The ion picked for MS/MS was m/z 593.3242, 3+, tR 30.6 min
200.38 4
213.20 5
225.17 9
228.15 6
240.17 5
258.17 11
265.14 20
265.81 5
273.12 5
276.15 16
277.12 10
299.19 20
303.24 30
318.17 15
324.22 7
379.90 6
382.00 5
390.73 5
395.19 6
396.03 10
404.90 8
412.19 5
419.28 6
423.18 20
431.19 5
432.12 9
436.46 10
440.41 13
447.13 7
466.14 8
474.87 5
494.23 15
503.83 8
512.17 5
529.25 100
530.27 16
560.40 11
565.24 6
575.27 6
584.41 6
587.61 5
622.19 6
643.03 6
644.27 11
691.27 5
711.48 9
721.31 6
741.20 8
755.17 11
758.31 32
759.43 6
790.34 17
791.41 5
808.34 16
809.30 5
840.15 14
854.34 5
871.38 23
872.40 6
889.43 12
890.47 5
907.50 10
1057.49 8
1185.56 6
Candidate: VGLSHVQSVLNDPEKR
Confidence in the match: near certain
Theoretical neutral mass: 1776.9482 Da
Cleavages seen: 13 of 15
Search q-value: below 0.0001
From protein: Nitrite reductase [NAD(P)H] (nasD, P42435)
Precursor neutral mass: 1776.951 Da
Order not fixed by the main ion series: G2-L3, K15-R16
Fragment assignments:
200.38 4 none
213.20 5 none
225.17 9 none
228.15 6 none
240.17 5 none
258.17 11 none
265.14 20 y4²⁺
265.81 5 none
273.12 5 none
276.15 16 none
277.12 10 none
299.19 20 none
303.24 30 y2
318.17 15 none
324.22 7 none
379.90 6 none
382.00 5 none
390.73 5 none
395.19 6 none
396.03 10 none
404.90 8 b8²⁺
412.19 5 none
419.28 6 none
423.18 20 none
431.19 5 none
432.12 9 y3
436.46 10 y7²⁺
440.41 13 none
447.13 7 none
466.14 8 none
474.87 5 none
494.23 15 b5
503.83 8 none
512.17 5 none
529.25 100 y4
530.27 16 y4 13C
560.40 11 y15³⁺
565.24 6 a6
575.27 6 b6-H2O
584.41 6 none
587.61 5 none
622.19 6 none
643.03 6 y11²⁺
644.27 11 y5
691.27 5 none
711.48 9 y12²⁺
721.31 6 b7
741.20 8 none
755.17 11 y13²⁺
758.31 32 y6
759.43 6 y6 13C
790.34 17 b8-H2O
791.41 5 b8-H2O 13C
808.34 16 b8
809.30 5 b8 13C
840.15 14 y15²⁺
854.34 5 y7-NH3
871.38 23 y7
872.40 6 y7 13C
889.43 12 b9-H2O
890.47 5 b9-H2O 13C
907.50 10 b9
1057.49 8 y9
1185.56 6 y10

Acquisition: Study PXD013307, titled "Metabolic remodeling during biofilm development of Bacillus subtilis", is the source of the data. Species sampled: Bacillus subtilis subsp. subtilis NCIB 3610 = ATCC 6051 = DSM 10. Recorded for this sample: strain: NCIB 3610; material: pellicle biofilm cells; time: 32 h. Proteolytic enzyme: trypsin. The experiment used HCD for fragmentation. Fragment masses are of low resolution, good to about 0.5 m/z.